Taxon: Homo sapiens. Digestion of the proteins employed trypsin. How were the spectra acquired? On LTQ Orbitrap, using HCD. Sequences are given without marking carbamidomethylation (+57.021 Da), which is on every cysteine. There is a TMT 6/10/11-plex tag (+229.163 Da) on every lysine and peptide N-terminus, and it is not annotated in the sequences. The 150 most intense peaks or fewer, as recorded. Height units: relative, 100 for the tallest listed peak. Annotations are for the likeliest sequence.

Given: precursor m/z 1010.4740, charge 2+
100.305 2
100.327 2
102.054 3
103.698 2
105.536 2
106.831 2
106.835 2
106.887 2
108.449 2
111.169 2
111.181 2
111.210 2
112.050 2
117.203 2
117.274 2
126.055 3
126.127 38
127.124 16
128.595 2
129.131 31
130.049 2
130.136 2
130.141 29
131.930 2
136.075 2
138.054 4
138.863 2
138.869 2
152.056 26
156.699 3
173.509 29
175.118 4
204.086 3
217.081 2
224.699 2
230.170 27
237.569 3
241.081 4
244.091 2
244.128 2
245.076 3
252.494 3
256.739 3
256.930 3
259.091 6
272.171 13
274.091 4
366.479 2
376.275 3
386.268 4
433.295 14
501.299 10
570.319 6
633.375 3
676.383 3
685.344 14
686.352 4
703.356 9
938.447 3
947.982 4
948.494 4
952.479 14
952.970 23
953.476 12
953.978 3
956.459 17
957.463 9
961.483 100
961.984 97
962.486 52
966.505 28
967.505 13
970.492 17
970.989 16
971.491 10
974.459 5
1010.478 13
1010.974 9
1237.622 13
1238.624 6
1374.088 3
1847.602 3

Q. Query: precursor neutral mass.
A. 2018.933 Da [(m/z − 1.00728) × 2].

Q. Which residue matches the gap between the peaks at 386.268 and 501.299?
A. Here the gap is 115.031, a match for aspartate (D) with its residue mass of 115.027.

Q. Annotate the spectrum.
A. 961.483 -> precursor-H3PO4^2, 961.984 -> precursor-H3PO4^2+i, 962.486 -> precursor-H3PO4^2+2i, 126.127 -> reporter ion, 129.131 -> reporter ion, 130.141 -> reporter ion, 966.505 -> y7, 230.170 -> whole tag, 956.459 -> b7-H3PO4, 127.124 -> reporter ion, 433.295 -> y2, 685.344 -> b4-H3PO4, 1010.478 -> precursor^2, 967.505 -> y7+i, 1237.622 -> y10, 501.299 -> b2, 957.463 -> b7-H3PO4+i, 1010.974 -> precursor^2+i, 570.319 -> b3-H3PO4, 1238.624 -> y10+i, 686.352 -> b4-H3PO4+i, 386.268 -> b1, 376.275 -> y1, 633.375 -> y4, 102.054 -> immonium E, 130.136 -> reporter ion

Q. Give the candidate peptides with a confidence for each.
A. RDS(+79.97)DGVDGFEAEGK
Estimated probability: 0.99